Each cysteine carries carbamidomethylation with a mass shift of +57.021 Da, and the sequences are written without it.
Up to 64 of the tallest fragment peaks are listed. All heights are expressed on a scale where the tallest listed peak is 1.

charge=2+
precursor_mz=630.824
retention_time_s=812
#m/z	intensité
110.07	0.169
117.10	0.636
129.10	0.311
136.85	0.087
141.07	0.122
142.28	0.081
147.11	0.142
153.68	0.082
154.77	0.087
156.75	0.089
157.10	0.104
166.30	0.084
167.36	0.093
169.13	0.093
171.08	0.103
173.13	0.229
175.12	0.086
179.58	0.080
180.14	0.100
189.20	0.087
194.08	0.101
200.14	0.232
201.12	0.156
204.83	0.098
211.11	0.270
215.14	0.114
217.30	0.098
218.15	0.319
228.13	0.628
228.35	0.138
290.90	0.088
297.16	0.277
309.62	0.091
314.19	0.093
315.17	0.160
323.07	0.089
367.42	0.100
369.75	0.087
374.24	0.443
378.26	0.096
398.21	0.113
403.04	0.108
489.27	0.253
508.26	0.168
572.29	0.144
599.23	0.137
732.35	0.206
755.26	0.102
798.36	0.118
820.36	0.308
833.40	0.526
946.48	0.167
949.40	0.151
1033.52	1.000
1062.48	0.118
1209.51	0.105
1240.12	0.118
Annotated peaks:
* 147.11 = y1 +K
* 218.15 = y2 +A
* 374.24 = y4 +GV
* 489.27 = y5 +D
* 732.35 = y7 +QD
* 833.40 = y8 +T
* 946.48 = y9 +L
* 1033.52 = y10 +S
* 228.13 = b2 +VQ
* 315.17 = b3 +S
* 129.10 = y1-H2O
* 201.12 = y2-NH3
* 508.26 = y10-H2O^2+
* 572.29 = y11-H2O^2+
* 211.11 = b2-NH3
* 297.16 = b3-H2O
* 200.14 = a2
* 157.10 = GV internal
* 215.14 = LT internal
Best match: VQSLTQDDGVAK [high, 99%]
Modifications: none | Formula: C52H89N15O21 | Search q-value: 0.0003 | Protein match: Complement C3 (C3, Q2UVX4) | Protein positions: 395-406

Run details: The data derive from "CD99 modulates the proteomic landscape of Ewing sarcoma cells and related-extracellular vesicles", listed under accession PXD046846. Species of origin: Homo sapiens. Experimental condition: strain: TC-71; material: extracellular vesicles from cell culture medium; health: Ewing sarcoma; medium: IMDM with 10% vesicle-depleted fetal bovine serum; time: 24 h conditioning; extract: RIPA lysate, tryptic digest. Enzyme used for proteolysis: trypsin. Spectra from Q Exactive.